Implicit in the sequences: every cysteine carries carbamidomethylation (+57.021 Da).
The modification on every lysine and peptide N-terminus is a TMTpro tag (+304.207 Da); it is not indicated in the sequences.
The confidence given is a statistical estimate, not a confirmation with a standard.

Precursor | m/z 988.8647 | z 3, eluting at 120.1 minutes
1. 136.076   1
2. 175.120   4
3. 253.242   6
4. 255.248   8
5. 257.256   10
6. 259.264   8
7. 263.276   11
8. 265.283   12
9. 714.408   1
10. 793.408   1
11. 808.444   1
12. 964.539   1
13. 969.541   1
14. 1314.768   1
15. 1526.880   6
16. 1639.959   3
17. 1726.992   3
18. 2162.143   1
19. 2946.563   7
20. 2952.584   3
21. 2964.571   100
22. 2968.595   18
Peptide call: KDLYANNVLSGGTTMYPGIADR
Confidence: possible
Alternatives: none close
Assigned peaks: imm Y (136.076); y1 (175.120); b7++ (714.408); b8 (1526.880); b9 (1639.959); b10 (1726.992); p (2964.571)

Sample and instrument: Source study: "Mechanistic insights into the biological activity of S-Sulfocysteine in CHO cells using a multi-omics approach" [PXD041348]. Source species: Cricetulus griseus. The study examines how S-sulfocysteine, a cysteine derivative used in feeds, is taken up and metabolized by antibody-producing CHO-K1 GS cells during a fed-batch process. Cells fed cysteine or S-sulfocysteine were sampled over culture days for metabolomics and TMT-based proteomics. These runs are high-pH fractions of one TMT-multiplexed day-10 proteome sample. Sample details: run type: fraction series; strain: CHO-K1 GS; material: cells; extract: tryptic peptides, high pH reversed-phase fraction; fraction: fraction 4. Peptides were generated by digestion with trypsin. The instrument in this experiment was timsTOF Pro.